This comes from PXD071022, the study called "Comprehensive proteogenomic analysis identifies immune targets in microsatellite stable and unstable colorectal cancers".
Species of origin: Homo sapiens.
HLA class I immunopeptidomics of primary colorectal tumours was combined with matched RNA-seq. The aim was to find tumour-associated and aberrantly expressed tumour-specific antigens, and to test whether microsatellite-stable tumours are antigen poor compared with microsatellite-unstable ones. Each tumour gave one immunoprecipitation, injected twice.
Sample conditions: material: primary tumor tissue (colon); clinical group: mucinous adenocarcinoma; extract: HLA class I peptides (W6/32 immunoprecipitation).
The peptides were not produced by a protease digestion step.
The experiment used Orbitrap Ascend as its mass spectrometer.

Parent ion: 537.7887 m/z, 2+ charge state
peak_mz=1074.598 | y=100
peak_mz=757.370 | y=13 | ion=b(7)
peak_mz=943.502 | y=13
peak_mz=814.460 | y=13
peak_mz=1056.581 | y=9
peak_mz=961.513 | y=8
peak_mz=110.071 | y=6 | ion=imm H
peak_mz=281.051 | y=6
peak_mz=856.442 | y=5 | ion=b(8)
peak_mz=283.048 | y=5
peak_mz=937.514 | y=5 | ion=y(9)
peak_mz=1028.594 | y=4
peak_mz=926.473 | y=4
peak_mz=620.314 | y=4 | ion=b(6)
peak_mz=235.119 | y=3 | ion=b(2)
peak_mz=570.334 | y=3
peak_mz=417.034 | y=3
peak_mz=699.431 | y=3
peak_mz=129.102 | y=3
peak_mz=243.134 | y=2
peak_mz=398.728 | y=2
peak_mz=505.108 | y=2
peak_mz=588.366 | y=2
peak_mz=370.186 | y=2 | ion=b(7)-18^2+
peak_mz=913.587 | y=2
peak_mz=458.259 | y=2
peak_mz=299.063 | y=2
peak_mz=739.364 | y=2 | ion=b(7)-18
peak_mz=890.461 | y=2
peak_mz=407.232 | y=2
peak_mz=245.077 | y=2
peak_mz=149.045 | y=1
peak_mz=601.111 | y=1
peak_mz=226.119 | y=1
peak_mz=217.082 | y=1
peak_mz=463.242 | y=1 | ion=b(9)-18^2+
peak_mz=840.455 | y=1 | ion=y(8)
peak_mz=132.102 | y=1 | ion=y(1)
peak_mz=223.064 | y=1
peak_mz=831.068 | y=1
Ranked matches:
- HPLGSQHVSL, probability 99%
Molecular formula: C47H75N15O14; Theoretical neutral mass: 1073.5618 Da; Bond coverage: 6 of 9; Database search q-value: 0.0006